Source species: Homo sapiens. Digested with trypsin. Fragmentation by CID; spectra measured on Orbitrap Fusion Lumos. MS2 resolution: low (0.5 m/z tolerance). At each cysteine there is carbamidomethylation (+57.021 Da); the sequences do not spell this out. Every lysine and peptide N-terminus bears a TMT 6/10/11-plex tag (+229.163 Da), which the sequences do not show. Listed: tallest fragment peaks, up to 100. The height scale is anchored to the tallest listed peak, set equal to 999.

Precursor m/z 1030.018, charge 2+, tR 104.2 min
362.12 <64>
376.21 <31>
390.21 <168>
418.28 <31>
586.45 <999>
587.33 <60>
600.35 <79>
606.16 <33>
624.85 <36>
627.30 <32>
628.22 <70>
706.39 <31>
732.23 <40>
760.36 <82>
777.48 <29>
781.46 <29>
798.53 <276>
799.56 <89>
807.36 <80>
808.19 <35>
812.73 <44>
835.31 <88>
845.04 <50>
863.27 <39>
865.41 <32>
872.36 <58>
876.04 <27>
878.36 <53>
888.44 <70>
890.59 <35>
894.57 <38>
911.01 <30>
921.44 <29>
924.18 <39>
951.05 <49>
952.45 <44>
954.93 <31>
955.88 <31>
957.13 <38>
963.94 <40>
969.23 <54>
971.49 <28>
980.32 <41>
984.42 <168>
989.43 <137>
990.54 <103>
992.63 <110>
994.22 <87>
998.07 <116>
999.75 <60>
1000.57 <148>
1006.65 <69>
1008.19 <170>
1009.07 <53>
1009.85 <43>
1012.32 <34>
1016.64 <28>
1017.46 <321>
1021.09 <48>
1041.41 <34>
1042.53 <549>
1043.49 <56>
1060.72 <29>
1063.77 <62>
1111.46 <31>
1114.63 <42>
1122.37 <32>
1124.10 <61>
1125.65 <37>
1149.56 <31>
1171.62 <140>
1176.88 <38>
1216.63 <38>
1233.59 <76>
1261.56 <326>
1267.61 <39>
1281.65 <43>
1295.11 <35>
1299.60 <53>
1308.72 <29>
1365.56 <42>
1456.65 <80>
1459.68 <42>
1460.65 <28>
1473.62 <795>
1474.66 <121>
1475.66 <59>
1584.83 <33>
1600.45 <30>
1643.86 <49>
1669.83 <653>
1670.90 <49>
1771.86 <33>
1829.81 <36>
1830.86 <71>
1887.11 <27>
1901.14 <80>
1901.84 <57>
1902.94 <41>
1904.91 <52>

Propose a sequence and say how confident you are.
CPLCQEPFPDGLQLR
ID confidence: 99%
Could also be: none in contention

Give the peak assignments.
[(798.53, "y7+"), (1042.53, "y9+"), (1171.62, "y10+"), (1299.60, "y11+"), (1459.68, "y12+"), (1669.83, "y14+"), (835.31, "y14++"), (390.21, "b1+"), (600.35, "b3+"), (760.36, "b4+"), (888.44, "b5+"), (1017.46, "b6+"), (1114.63, "b7+"), (1261.56, "b8+"), (1473.62, "b10+"), (1643.86, "b12+"), (1771.86, "b13+"), (781.46, "y7-NH3+"), (1281.65, "y11-H2O+"), (1000.57, "b6-NH3+"), (1456.65, "b10-NH3+"), (362.12, "a1+"), (989.43, "a6+"), (1233.59, "a8+"), (586.45, "y5+ or y10++"), (1021.09, "p-H2O++"), (799.56, "y7+ iso1"), (1043.49, "y9+ iso1"), (1460.65, "y12+ iso1"), (1474.66, "b10+ iso1"), (1670.90, "y14+ iso1")]